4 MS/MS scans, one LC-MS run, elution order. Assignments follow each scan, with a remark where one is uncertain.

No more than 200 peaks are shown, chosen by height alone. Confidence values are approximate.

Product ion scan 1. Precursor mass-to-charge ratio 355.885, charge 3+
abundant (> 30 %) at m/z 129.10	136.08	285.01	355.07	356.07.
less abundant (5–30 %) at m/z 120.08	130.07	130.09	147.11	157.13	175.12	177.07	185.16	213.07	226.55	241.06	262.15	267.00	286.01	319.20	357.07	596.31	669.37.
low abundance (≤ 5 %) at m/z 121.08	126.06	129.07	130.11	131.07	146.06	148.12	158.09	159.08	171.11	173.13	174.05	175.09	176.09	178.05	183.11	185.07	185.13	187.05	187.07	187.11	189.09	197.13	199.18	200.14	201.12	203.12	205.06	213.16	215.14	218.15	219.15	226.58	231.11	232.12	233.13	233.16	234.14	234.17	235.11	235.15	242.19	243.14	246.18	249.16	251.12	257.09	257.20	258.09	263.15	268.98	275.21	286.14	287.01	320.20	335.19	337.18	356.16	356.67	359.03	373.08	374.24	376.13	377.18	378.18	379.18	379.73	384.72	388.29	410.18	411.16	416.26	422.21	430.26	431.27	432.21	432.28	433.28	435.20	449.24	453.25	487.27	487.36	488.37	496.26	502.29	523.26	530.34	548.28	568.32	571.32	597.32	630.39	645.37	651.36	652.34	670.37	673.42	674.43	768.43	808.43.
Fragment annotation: {"129.10": "y1-H2O", "130.09": "y1-NH3", "130.11": "y1-H2O isotope", "147.11": "y1", "148.12": "y1 isotope", "157.13": "a2", "185.13": "b2", "242.19": "y2-H2O", "335.19": "y6(2+)", "374.24": "y3", "384.72": "y7(2+)", "568.32": "y5", "651.36": "y6-H2O", "652.34": "y6-NH3", "669.37": "y6", "670.37": "y6 isotope", "768.43": "y7"}
Match: AIIVTGHNLK
Match confidence: probable, 90%
Measured neutral mass: 1064.633 Da

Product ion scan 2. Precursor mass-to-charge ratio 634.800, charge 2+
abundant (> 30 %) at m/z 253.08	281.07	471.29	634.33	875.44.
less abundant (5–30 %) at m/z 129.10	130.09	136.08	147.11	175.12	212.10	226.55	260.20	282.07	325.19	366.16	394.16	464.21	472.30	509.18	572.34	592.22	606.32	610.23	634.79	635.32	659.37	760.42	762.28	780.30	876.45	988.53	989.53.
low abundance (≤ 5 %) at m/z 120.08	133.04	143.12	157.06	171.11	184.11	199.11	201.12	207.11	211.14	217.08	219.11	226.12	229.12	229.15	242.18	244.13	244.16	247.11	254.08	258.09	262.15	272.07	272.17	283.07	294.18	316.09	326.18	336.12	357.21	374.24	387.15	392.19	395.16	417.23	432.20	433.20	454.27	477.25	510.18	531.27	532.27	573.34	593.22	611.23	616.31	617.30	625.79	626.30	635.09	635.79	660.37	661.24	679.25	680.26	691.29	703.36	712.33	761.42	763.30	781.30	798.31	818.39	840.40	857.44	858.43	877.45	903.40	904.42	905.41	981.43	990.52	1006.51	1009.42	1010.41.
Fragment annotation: {"129.10": "y1-H2O", "130.09": "y1-NH3", "147.11": "y1", "171.11": "int TP-CO", "184.11": "int PN-CO", "199.11": "int TP", "212.10": "int PN", "217.08": "int DT", "242.18": "y2-H2O", "253.08": "a2", "254.08": "a2 isotope", "260.20": "y2", "281.07": "b2", "282.07": "b2 isotope", "325.19": "int PNL", "357.21": "y3-NH3", "366.16": "a3", "374.24": "y3", "394.16": "b3", "395.16": "b3 isotope", "454.27": "y4-NH3", "471.29": "y4", "472.30": "y4 isotope", "509.18": "b4", "510.18": "b4 isotope", "572.34": "y5", "573.34": "y5 isotope", "592.22": "b5-H2O", "593.22": "b5-H2O isotope", "610.23": "b5", "611.23": "b5 isotope", "625.79": "p-H2O(2+)", "626.30": "p-NH3(2+)", "659.37": "y6", "660.37": "y6 isotope", "679.25": "b6-H2O", "760.42": "y7", "761.42": "y7 isotope", "780.30": "b7-H2O", "781.30": "b7-H2O isotope", "798.31": "b7", "857.44": "y8-H2O", "875.44": "y8", "876.45": "y8 isotope", "877.45": "y8 2nd isotope", "988.53": "y9", "989.53": "y9 isotope", "1009.42": "b9", "1010.41": "b9 isotope"}
Match: C(+39.99)HIDTSTPNLK
Match confidence: favoured, 75%
Runners-up: something unlisted [outside chance, 25%]
Measured neutral mass: 1267.585 Da

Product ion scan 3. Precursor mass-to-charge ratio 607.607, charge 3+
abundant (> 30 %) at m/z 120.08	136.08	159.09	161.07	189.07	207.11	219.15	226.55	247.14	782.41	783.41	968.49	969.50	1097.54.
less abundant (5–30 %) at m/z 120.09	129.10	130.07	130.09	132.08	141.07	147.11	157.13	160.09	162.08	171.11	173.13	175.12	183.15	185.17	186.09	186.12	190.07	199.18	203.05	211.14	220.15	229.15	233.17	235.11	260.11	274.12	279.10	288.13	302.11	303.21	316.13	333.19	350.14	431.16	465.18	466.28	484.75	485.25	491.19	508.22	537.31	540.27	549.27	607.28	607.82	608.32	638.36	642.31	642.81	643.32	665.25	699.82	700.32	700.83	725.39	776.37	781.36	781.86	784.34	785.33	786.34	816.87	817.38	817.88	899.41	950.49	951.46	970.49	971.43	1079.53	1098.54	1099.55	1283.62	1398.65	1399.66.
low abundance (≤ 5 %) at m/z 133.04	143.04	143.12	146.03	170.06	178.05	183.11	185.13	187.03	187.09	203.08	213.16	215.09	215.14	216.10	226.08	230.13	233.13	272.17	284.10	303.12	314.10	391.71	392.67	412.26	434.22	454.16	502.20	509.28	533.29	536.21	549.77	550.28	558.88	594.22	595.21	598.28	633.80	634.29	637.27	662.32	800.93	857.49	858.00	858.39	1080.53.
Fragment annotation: {"136.08": "imm Y", "159.09": "imm W", "160.09": "imm W isotope", "161.07": "a2", "162.08": "a2 isotope", "175.12": "y1", "189.07": "b2", "190.07": "b2 isotope", "203.08": "int MA", "207.11": "int AY-CO", "235.11": "int AY", "260.11": "b3", "274.12": "int DW-CO", "279.10": "int YD", "288.13": "int WE-CO", "302.11": "int DW", "303.12": "int DW isotope", "303.21": "y2", "316.13": "int WE", "350.14": "int AYD", "391.71": "y7(2+)", "431.16": "int DWE", "465.18": "int YDW", "466.28": "y3", "484.75": "y8(2+)", "485.25": "y8(2+) isotope", "536.21": "int AYDW", "537.31": "y4", "540.27": "y9-H2O(2+)", "549.27": "y9(2+)", "549.77": "y9(2+) isotope", "550.28": "y9(2+) 2nd isotope", "594.22": "int YDWE", "633.80": "y10-NH3(2+)", "638.36": "y5", "642.31": "y10(2+)", "642.81": "y10(2+) isotope", "643.32": "y10(2+) 2nd isotope", "699.82": "y11(2+)", "700.32": "y11(2+) isotope", "700.83": "y11(2+) 2nd isotope", "725.39": "y6", "781.36": "y12(2+)", "781.86": "y12(2+) isotope", "782.41": "y7", "783.41": "y7 isotope", "816.87": "y13(2+)", "950.49": "y8-H2O", "951.46": "y8-NH3", "968.49": "y8", "969.50": "y8 isotope", "1079.53": "y9-H2O", "1080.53": "y9-H2O isotope", "1097.54": "y9", "1098.54": "y9 isotope", "1099.55": "y9 2nd isotope", "1283.62": "y10", "1398.65": "y11", "1399.66": "y11 isotope"}
Match: GMAYDWEWGSTAYKR
Match confidence: secure, 99%
Measured neutral mass: 1819.799 Da

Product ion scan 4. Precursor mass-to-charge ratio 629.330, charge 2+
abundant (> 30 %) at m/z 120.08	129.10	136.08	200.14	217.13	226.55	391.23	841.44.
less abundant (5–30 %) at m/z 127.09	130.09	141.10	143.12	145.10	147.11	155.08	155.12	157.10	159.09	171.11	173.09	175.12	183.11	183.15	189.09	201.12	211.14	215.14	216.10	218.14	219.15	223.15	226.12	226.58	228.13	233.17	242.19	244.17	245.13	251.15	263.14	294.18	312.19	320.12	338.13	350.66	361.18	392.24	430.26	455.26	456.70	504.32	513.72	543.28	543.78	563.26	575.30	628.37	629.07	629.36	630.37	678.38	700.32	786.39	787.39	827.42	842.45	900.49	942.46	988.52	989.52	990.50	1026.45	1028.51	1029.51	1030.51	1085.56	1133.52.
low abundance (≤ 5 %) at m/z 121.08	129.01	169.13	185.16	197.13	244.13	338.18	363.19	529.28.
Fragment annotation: {"120.08": "imm F", "121.08": "imm F isotope", "129.10": "y1-H2O", "130.09": "y1-NH3", "136.08": "imm Y", "145.10": "a2", "147.11": "y1", "155.08": "b2-H2O", "173.09": "b2", "294.18": "y2", "320.12": "int YSS-H2O", "338.13": "int YSS", "391.23": "y3", "392.24": "y3 isotope", "504.32": "y4", "543.28": "y9(2+)", "543.78": "y9(2+) isotope", "678.38": "y6", "841.44": "y7", "842.45": "y7 isotope", "988.52": "y8", "989.52": "y8 isotope", "1085.56": "y9"}
Match: ATPFYSSLPFK
Match confidence: secure, 99%
Measured neutral mass: 1256.645 Da

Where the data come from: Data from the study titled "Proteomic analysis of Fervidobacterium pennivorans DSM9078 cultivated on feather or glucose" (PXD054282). The material is from Fervidobacterium pennivorans DSM 9078. The sample: strain: DSM 9078; genome: CP003260. The protease used was trypsin. Data were collected on Orbitrap Exploris 480.